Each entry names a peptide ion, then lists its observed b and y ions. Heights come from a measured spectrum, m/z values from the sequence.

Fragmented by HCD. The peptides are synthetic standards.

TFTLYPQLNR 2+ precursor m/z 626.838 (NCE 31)
175.119 70 y1
249.123 220 b2
289.162 20 y2
314.182 70 y5++
350.171 160 b3
395.714 40 y6++
463.255 40 b4
530.305 30 y4
627.357 999 y5
790.421 470 y6
903.505 230 y7
1004.552 460 y8

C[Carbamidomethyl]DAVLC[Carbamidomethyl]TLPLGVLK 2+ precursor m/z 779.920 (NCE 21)
147.113 50 y1
260.197 220 y2
276.065 180 b2
347.102 739 b3
359.265 20 y3
416.287 60 y4
446.170 849 b4
557.339 30 y10++
559.254 400 b5
626.424 539 y6
642.391 20 y12++
719.285 130 b6
739.508 180 y7
820.333 80 b7
840.555 340 y8
933.417 160 b8
1000.586 799 y9
1113.670 999 y10
1143.554 30 b10
1200.575 10 b11
1212.738 200 y11
1283.776 70 y12
1299.644 80 b12
1412.728 10 b13

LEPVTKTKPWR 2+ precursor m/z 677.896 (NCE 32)
175.119 40 y1
243.134 90 b2
340.187 10 b3
458.251 70 y3
458.772 110 y7++
508.306 30 y8++
556.832 999 y9++
586.346 50 y4
621.354 30 y10++
687.394 130 y5
769.445 10 b7
815.489 70 y6
916.536 180 y7
1015.605 30 y8
1112.657 180 y9

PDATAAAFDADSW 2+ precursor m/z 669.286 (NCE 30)
205.097 999 y1
213.087 187 b2
284.124 362 b3
292.129 724 y2
385.172 212 b4
407.156 62 y3
456.209 237 b5
478.193 37 y4
527.246 425 b6
593.220 50 y5
598.283 375 b7
740.289 50 y6
745.352 100 b8
860.378 125 b9
931.416 37 b10
1046.443 100 b11

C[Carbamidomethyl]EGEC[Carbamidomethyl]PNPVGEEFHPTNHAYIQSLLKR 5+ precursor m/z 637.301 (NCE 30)
175.119 237 y1
290.081 315 b2
303.214 26 y2
347.102 486 b3
372.740 13 y6++
416.298 79 y3
429.282 39 y7++
476.145 447 b4
510.814 26 y8++
514.291 26 y13+++
529.382 66 y4
546.332 79 y9++
559.978 53 y14+++
609.000 53 y15+++
614.862 26 y10++
616.414 355 y5
636.175 776 b5
652.015 26 y16+++
671.883 26 y11++
695.029 26 y17+++
714.036 776 y18+++
722.407 53 y12++
744.473 460 y6
747.059 250 y19+++
770.933 815 y13++
779.410 999 y20+++
839.463 184 y14++
847.271 342 b7
857.557 289 y7
912.997 118 y15++
977.518 105 y16++
1020.620 447 y8
1042.040 53 y17++
1070.550 394 y18++
1091.657 171 y9
1120.085 118 y19++
1228.716 26 y10
1540.859 66 y13

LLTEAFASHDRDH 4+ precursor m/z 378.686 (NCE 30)
156.077 350 y1
227.102 30 y5+++
227.175 320 b2
271.104 50 y2
271.620 220 y4++
279.791 50 y7+++
328.223 130 b3
340.149 549 y5++
383.665 889 y6++
419.184 999 y7++
427.205 170 y3
457.266 60 b4
492.718 470 y8++
528.236 370 y9++
528.303 50 b5
542.232 539 y4
592.758 130 y10++
679.291 270 y5
766.323 410 y6
837.360 260 y7
984.428 50 y8

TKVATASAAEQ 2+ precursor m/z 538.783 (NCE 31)
147.076 999 y1
230.150 120 b2
276.119 150 y2
329.218 40 b3
347.156 50 y3
365.708 50 b8++
400.255 150 b4
418.193 30 y4
501.303 30 b5
505.225 50 y5
572.340 80 b6
576.262 20 y6
659.372 80 b7
730.409 170 b8
801.446 270 b9
930.489 250 b10